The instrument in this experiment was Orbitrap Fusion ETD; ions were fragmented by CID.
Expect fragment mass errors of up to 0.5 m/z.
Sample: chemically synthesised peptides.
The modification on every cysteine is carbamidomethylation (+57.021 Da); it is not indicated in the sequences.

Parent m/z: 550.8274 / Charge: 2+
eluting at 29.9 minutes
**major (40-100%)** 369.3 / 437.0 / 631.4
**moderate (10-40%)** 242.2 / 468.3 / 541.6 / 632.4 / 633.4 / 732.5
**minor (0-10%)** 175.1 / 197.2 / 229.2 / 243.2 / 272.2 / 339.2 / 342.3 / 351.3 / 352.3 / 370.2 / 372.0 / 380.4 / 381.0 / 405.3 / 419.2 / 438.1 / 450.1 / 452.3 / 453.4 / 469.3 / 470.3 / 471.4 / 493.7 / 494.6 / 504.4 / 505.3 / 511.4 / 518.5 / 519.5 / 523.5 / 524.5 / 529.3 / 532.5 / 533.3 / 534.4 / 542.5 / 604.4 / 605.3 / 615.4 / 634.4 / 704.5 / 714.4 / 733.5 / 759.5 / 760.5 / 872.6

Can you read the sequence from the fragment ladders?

Precursor at m/z 550.8274 and 2+, hence neutral mass 1099.640 Da.

y ladder, starting at 19.018 for water plus a proton, read from the C-terminus:
y1 175.1: +156.1 = R
y2 272.2: +97.1 = P
y3 369.3: +97.1 = P
y4 468.3: +99.0 = V
y5 631.4: +163.1 = Y
y6 759.5: +128.1 = K/Q
y7 872.6: +113.1 = L/I
Mass difference, last y ion to MH+: 228.0 = possibly D + L/I, or E + V, or M + P, or N + N

With a proton (1.007) as the starting point, the b ladder from the N-terminus reads:
b 342.3: +341.3 = an unresolved gap
b 470.3: +128.0 = K/Q
b 732.5: +262.2 = possibly D + F, or D + M(+15.99), or M + M, or V + Y
Gap from the last b ion to MH+ - H2O: 350.1 = an unresolved gap

What the steps support is [228.0 Da]L(K/Q)YVPPR; they leave the rest open. L stands for leucine or isoleucine, which have the same mass.

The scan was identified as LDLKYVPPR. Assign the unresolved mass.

228.0: LD, 228.111 by calculation
Total: 1099.639 Da calculated, 1099.640 Da from the precursor.

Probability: 99%
Annotated peaks: 175.1 (y1), 272.2 (y2), 342.3 (b3), 369.3 (y3), 370.2 (y3 isotope), 380.4 (y6^2), 437.0 (y7^2), 452.3 (b4-H2O), 453.4 (b4-H2O isotope), 468.3 (y4), 469.3 (y4 isotope), 470.3 (b4), 471.4 (b4 isotope), 541.6 (p-H2O^2), 615.4 (b5-H2O), 631.4 (y5), 632.4 (y5 isotope), 704.5 (a6), 732.5 (b6), 733.5 (b6 isotope), 759.5 (y6), 760.5 (y6 isotope), 872.6 (y7)